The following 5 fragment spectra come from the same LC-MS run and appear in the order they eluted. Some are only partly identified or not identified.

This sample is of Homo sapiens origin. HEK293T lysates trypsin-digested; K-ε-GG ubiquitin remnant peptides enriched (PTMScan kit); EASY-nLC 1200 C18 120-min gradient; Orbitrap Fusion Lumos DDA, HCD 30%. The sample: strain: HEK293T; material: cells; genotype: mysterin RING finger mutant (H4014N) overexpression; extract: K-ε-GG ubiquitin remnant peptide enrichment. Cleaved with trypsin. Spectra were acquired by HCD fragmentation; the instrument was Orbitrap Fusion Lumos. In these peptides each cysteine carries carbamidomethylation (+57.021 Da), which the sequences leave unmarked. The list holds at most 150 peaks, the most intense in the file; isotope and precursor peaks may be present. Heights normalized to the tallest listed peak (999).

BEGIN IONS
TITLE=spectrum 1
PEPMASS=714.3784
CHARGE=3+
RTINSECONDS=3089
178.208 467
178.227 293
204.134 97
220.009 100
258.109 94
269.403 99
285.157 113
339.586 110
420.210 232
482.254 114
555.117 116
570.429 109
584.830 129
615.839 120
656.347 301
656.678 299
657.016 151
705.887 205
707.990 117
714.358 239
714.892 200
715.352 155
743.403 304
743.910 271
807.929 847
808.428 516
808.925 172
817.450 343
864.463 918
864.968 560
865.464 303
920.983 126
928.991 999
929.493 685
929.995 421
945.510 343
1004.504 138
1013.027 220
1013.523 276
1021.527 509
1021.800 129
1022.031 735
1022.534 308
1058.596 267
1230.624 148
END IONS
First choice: VGQEIEVRPGIVSK[GG]DSEGK
Reliability: probable
Alternative assignments: none in contention
Fragment assignments:
y2	204.134
internal QE	258.109
b3	285.157
y4	420.210
y13(2+)	743.403
y13(2+) 13C	743.910
y14(2+)	807.929
y14(2+) 13C	808.428
y14(2+) 13C2	808.925
y15(2+)	864.463
y15(2+) 13C	864.968
y15(2+) 13C2	865.464
y16(2+)	928.991
y16(2+) 13C	929.493
y16(2+) 13C2	929.995
y18-17(2+)	1013.027
y18-17(2+) 13C	1013.523
y18(2+)	1021.527
y18(2+) 13C	1022.031
y18(2+) 13C2	1022.534
y11	1230.624

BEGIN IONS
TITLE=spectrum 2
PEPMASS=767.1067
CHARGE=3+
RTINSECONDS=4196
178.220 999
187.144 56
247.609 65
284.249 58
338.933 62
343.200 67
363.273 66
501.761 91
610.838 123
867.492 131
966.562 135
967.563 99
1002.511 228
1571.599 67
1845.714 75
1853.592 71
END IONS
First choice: LSHLKPSSEGLAIVTK[GG]YITK
Reliability: possible
Alternative assignments: none in contention
Fragment assignments:
b12(2+)	610.838
y6	867.492
y7	966.562
y7 13C	967.563

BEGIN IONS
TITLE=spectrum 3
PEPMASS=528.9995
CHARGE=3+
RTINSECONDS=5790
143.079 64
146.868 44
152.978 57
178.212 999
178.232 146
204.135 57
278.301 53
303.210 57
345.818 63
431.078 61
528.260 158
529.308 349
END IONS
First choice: AAQVGLLFLK[GG]LLGK
Reliability: possible
Alternative assignments: none in contention
Fragment assignments:
b2	143.079
y2	204.135

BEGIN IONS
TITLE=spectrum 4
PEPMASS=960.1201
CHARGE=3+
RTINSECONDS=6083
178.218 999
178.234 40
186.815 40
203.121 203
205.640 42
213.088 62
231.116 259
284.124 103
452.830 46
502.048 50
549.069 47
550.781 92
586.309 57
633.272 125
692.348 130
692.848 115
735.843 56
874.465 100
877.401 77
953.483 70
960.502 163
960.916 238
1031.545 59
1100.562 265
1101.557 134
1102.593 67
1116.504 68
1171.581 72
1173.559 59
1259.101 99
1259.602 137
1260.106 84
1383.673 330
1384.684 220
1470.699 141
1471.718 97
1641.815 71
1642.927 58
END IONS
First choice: MVMPSWFDLMGLSPDAPEDEAGIK[GG]K
Reliability: probable
Alternative assignments: none in contention
Fragment assignments:
a2	203.121
internal PD	213.088
b2	231.116
internal PDA	284.124
y9(2+)	550.781
y10(2+)	586.309
y12(2+)	692.348
y12(2+) 13C	692.848
y13(2+)	735.843
y7	874.465
y9	1100.562
y9 13C	1101.557
y10	1171.581
y22(2+)	1259.101
y22(2+) 13C	1259.602
y22(2+) 13C2	1260.106
y12	1383.673
y12 13C	1384.684
y13	1470.699

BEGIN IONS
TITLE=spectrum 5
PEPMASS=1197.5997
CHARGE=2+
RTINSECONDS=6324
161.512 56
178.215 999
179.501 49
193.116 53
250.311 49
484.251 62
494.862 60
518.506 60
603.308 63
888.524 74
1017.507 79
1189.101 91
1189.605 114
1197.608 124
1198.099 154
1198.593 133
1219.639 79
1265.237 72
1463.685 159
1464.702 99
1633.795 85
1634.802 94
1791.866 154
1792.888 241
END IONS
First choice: TSATK[GG]GTGLDEAMEWLVETLK
Reliability: probable
Alternative assignments: none in contention
Fragment assignments:
b5	603.308
y7	888.524
y17(2+)	1017.507
p-17(2+)	1189.101
p-17(2+) 13C	1189.605
y10	1219.639
y12	1463.685
y14	1633.795
y14 13C	1634.802
y16	1791.866